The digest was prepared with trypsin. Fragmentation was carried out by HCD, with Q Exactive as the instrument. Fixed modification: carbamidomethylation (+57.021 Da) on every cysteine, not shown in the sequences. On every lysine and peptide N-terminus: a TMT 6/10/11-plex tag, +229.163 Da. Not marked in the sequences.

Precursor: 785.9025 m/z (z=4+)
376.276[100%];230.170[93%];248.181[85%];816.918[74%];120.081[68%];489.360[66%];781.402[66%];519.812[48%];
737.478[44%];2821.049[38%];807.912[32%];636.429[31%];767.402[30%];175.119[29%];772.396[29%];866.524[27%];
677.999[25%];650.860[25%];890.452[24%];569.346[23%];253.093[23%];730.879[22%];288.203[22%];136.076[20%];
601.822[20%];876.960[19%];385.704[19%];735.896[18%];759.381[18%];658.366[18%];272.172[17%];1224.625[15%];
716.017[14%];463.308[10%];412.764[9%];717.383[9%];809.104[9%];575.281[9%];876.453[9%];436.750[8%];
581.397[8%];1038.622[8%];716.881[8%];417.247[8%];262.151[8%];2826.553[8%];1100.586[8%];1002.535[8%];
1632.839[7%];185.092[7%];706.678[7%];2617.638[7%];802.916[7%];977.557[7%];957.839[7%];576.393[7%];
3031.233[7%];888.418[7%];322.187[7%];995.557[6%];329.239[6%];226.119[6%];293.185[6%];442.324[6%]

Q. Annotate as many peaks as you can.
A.
376.276  y1+ +K
489.360  y2+ +L
636.429  y3+ +F
737.478  y4+ +T
866.524  y5+ +E
995.557  y6+ +E
1224.625  y8+ +DN
442.324  b2+ +LV
412.764  b5++ +RPE
1038.622  b7+ +VD
519.812  b7++
569.346  b8++ +V
650.860  b9++ +M(+31.99)
730.879  b10++ +C
781.402  b11++ +T
1632.839  b12+ +A
816.918  b12++
890.452  b13++ +F
677.999  b15+++ +HD
716.017  b16+++ +N
977.557  y6-H2O+
581.397  b3-NH3+
772.396  b11-H2O++
807.912  b12-H2O++
253.093  internal HD
120.081  Imm-F
230.170  intact tag

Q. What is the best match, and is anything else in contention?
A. LVRPEVDVM(+31.99)CTAFHDNEETFLK
Posterior probability: 90%

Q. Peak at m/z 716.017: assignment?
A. m/z: 716.017 | Ion: b16+++ | Description: the first 16 residues (LVRPEVDVMCTAFHDN), charge 3+

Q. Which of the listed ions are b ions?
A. b2, b5, b7, b8, b9, b10, b11, b12, b13, b15 and b16.

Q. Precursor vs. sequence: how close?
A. Theory gives m/z 785.9004; the error is then +2.7 ppm.